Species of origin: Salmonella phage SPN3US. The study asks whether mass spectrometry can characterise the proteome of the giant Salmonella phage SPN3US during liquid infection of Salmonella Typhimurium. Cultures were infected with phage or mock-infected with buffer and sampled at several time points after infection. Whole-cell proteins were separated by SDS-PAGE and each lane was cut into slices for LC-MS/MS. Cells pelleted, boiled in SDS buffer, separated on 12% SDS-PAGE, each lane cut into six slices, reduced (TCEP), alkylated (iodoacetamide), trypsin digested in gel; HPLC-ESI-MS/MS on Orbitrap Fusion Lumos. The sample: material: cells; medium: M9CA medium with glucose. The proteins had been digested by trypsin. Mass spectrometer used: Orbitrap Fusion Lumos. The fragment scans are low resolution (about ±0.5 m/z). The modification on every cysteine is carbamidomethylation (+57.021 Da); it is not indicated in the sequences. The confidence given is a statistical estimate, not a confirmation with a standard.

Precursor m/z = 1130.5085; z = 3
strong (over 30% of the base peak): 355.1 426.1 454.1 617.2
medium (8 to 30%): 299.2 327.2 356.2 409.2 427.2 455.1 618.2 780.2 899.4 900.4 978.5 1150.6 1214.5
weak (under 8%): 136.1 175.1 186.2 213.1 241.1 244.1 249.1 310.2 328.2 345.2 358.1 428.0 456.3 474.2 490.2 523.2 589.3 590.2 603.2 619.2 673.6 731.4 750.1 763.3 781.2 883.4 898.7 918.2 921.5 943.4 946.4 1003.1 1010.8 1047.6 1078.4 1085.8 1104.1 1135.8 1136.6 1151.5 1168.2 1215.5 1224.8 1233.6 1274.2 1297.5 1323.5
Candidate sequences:
#1 (pyro)-QENVYYYITTLNENYHM(ox)PAM(ox)PAGAEEGIR [secure, 99%]
Monoisotopic mass: 3388.5016 Da
Explained intensity: 71%
Cleavages seen: 14 of 28
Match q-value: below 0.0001
Order not shown by the fragments: Q1-E2, I8-Y15, H16-M17, P18-M20, P21-A22, G23-A24, G27-I28
Interpreted peaks:
y1: 175.1
y3: 345.2
y4: 474.2
y5: 603.2
y7: 731.4
y9: 899.4
y12: 1214.5
b2: 241.1
b3: 355.1
b4: 454.1
b5: 617.2
b6: 780.2
b7: 943.4
b15(2+): 946.4
b6-NH3: 763.3
a2: 213.1
a4: 426.1
y3-H2O or a3: 327.2
imm Y: 136.1
b3 iso1: 356.2
b4 iso1: 455.1
b5 iso1: 618.2
b6 iso1: 781.2
y9 iso1: 900.4
y12 iso1: 1215.5